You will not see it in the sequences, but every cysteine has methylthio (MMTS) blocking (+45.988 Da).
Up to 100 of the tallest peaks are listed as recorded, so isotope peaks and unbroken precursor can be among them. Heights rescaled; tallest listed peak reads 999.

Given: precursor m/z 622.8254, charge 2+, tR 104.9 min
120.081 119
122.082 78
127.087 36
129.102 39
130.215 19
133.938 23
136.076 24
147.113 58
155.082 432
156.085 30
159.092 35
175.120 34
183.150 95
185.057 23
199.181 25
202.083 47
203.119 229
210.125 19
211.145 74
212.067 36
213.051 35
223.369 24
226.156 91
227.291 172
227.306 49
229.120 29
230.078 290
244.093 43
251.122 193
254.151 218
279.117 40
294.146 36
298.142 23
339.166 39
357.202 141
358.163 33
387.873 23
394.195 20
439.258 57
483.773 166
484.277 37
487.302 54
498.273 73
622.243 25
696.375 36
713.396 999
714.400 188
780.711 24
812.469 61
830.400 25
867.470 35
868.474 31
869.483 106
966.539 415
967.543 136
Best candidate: FMPGVPEAIQR - 99%
Theoretical neutral mass: 1243.6383 Da
Error: -1.7 ppm
Cleavages seen: 6 of 10
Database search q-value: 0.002
Source protein: Oil body-associated protein 1A (OBAP1A, Q9ZVY7)
Location: 125-135
Precursor neutral mass: 1243.636 Da
Cleavage: one end was not made by the enzyme
Order not fixed by the main ion series: F1-M2, P6-E7, A8-Q10
Assignments: 120.081 -> immonium F, 127.087 -> internal-PG-CO, 155.082 -> internal-PG, 156.085 -> internal-PG 13C, 175.120 -> y1, 251.122 -> a2, 254.151 -> internal-PGV, 279.117 -> b2, 298.142 -> internal-PEA, 357.202 -> y6++, 358.163 -> b3-H2O, 483.773 -> y9++, 484.277 -> y9++ 13C, 487.302 -> y4, 696.375 -> y6-NH3, 713.396 -> y6, 714.400 -> y6 13C, 812.469 -> y7, 869.483 -> y8, 966.539 -> y9, 967.543 -> y9 13C

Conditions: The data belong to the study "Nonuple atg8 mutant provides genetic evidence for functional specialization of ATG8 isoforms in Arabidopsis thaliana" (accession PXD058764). Sample from Arabidopsis thaliana. The digest was prepared with trypsin. MS instrument: Orbitrap Exploris 480 | fragmentation: HCD.